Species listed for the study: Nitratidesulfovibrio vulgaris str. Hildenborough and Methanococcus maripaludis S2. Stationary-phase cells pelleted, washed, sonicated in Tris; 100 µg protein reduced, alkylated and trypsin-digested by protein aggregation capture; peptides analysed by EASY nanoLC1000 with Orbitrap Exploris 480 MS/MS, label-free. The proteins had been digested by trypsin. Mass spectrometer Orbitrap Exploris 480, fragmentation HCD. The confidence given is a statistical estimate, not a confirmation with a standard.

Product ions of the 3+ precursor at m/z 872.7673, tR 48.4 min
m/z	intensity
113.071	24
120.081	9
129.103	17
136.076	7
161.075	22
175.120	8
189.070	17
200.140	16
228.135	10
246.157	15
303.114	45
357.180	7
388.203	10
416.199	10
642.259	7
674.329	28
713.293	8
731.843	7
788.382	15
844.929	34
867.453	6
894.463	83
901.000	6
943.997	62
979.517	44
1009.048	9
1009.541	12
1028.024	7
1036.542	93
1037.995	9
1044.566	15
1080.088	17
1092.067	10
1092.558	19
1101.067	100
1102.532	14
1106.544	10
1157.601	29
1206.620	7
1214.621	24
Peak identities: 1101.067 y19^2, 1036.542 y18^2, 894.463 y15^2, 943.997 y16^2, 303.114 b3, 979.517 y17^2, 844.929 y14^2, 1157.601 y20^2, 674.329 y11^2, 1214.621 y21^2, 161.075 a2, 189.070 b2, 200.140 internal-NL-CO, 246.157 y2, 788.382 y13^2, 416.199 b4, 388.203 a4, 228.135 internal-NL, 175.120 y1, 713.293 b7-NH3, 357.180 internal-NLE, 731.843 y12^2, 642.259 b6-NH3, 1028.024 y18-NH3^2
Likeliest peptide: GMNLENAVVIIDEMQNLSRNEAR
Probability correct: 0.90
Modifications: none
Molecular formula: C107H182N34O38S2
Theoretical neutral mass: 2615.2796 Da
Precursor mass error: +0.2 ppm
Intensity explained: 79%
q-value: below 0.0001
Measured neutral mass: 2615.280 Da
Order not fixed by the main ion series: G1-M2, E13-E21